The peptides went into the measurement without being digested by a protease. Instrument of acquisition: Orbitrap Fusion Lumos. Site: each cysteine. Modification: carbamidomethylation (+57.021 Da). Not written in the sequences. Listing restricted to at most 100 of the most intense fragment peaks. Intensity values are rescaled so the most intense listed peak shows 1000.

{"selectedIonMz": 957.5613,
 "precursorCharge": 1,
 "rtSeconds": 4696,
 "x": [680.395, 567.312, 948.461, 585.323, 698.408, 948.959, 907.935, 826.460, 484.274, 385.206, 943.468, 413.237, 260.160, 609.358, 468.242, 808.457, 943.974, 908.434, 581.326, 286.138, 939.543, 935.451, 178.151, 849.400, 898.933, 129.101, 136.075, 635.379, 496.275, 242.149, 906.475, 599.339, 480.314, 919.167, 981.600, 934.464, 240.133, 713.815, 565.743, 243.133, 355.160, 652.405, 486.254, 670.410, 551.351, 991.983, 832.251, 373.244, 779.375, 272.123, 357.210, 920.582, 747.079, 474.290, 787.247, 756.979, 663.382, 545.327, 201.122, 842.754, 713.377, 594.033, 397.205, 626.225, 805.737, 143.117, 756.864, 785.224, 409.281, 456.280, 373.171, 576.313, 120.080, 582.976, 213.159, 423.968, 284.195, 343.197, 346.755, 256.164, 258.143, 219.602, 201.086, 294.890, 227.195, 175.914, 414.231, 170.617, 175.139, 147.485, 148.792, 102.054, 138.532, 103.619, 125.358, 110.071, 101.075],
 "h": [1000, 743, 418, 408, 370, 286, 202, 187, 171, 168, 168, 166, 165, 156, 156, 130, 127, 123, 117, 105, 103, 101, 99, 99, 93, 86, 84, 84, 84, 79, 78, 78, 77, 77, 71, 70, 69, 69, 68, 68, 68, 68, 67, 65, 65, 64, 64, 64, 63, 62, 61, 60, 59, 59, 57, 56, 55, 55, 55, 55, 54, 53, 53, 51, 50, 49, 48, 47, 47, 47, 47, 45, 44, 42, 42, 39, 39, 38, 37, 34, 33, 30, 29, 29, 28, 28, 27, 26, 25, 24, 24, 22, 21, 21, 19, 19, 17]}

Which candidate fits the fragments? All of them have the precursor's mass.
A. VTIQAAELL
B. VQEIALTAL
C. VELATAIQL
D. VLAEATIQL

D = VLAEATIQL. The number of matched b and y ions is 3 for A, 1 for B, 7 for C and 11 for D.

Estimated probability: 0.99
Interpreted peaks:
y2 260.160
y3 373.244
y4 474.290
y5 545.327
b2 213.159
b3 284.195
b4 413.237
b5 484.274
b6 585.323
b7 698.408
b8 826.460
y2-H2O 242.149
y4-H2O 456.280
b6-H2O 567.312
b7-H2O 680.395
b8-H2O 808.457
a7 670.410
parent-H2O 939.543
AEA internal 272.123
TIQ internal 343.197
AEAT internal 373.171
LAEA internal 385.206
ATIQ internal 414.231
Imm-E 102.054